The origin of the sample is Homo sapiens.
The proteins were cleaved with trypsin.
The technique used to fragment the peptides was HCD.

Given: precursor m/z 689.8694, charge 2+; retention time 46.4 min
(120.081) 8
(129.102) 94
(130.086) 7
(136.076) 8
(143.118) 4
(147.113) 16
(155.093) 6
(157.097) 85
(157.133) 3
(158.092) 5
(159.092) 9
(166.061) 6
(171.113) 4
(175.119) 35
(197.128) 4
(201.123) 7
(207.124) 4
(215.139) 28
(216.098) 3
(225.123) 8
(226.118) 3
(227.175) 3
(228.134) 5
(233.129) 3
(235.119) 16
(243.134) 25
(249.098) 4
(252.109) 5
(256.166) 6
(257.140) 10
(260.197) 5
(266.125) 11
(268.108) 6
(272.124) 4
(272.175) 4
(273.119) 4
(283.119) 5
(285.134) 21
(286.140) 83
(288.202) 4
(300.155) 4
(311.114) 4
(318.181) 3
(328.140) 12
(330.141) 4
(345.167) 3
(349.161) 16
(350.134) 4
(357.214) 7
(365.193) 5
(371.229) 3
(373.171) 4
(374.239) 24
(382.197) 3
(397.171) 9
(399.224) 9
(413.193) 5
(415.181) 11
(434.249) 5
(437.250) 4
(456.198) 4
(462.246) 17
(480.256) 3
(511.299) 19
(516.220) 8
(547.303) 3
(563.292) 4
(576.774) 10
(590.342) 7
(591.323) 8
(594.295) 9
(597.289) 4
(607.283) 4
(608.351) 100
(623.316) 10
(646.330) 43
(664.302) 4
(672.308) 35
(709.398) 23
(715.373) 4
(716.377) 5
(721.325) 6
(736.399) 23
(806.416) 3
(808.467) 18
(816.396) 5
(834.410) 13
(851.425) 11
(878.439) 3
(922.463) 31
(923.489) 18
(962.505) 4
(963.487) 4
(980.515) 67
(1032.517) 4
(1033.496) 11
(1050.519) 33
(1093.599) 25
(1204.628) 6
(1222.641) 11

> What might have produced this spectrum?
(+43.01)-IELGDVTPHNIK - very strong, 99%

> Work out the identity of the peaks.
m/z 147.113: y1 +K
m/z 260.197: y2 +I
m/z 374.239: y3 +N
m/z 511.299: y4 +H
m/z 608.351: y5 +P
m/z 709.398: y6 +T
m/z 808.467: y7 +V
m/z 923.489: y8 +D
m/z 462.246: y8++
m/z 980.515: y9 +G
m/z 1093.599: y10 +L
m/z 547.303: y10++
m/z 1222.641: y11 +E
m/z 157.097: b1 +(+43.01)-I
m/z 286.140: b2 +E
m/z 399.224: b3 +L
m/z 130.086: y1-NH3
m/z 357.214: y3-NH3
m/z 591.323: y5-NH3
m/z 962.505: y9-H2O
m/z 963.487: y9-NH3
m/z 1204.628: y11-H2O
m/z 129.102: a1
m/z 371.229: a3
m/z 143.118: internal LG-CO
m/z 171.113: internal LG
m/z 201.123: internal VT
m/z 207.124: internal PH-CO
m/z 215.139: internal EL-CO
m/z 225.123: internal EL-H2O
m/z 228.134: internal NI
m/z 235.119: internal PH
m/z 243.134: internal EL
m/z 252.109: internal HN
m/z 272.124: internal GDV
m/z 300.155: internal ELG
m/z 349.161: internal PHN
m/z 365.193: internal HNI
m/z 373.171: internal GDVT
m/z 415.181: internal ELGD

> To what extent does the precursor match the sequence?
A theoretical m/z of 689.8699 puts the error at -0.7 ppm.

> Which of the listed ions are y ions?
y1, y2, y3, y4, y5, y6, y7, y8, y9, y10 and y11.

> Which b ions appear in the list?
b1, b2 and b3.

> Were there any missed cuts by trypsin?
No, none.